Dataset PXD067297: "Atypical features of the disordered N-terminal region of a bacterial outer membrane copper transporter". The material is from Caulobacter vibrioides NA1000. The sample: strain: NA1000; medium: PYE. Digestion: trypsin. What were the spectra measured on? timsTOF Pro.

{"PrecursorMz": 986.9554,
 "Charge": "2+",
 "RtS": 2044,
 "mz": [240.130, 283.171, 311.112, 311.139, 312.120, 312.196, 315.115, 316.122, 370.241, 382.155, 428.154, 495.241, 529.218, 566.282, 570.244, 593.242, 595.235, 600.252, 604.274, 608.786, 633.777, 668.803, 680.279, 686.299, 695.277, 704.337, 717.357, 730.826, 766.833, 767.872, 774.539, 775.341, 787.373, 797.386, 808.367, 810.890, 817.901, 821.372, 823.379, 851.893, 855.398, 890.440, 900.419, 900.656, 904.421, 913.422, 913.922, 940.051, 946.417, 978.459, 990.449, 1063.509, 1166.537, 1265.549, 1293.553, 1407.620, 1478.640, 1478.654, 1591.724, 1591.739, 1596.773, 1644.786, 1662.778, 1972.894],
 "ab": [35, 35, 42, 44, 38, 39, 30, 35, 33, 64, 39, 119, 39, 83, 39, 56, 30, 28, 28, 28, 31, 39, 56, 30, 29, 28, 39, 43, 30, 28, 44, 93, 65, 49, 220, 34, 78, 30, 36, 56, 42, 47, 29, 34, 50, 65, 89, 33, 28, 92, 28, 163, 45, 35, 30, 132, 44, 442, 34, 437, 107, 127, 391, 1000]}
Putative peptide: AGADFMSKPTGSDAAALAYE - 0.99
Elemental formula: C85H129N21O31S
Calculated mass: 1971.8884 Da
Mass error: +4.0 ppm
Bond coverage: 11 of 19
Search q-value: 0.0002
Protein's organism: Caulobacter vibrioides
Stretches of unproven order: A1-M6, P9-S12
Peak annotations: y3 = 382.155, y4 = 495.241, y5 = 566.282, b6 = 593.242, b14²⁺ = 668.803, b7 = 680.279, b16-H2O²⁺ = 730.826, b17-H2O²⁺ = 787.373, b8 = 808.367, y16-NH3²⁺ = 821.372, y8 = 823.379, b19-H2O²⁺ = 904.421, b19²⁺ = 913.422, y18-H2O²⁺ = 913.922, b13 = 1265.549, b15 = 1407.620, b16 = 1478.654, b17 = 1591.739, b18-H2O = 1644.786, b18 = 1662.778, prec = 1972.894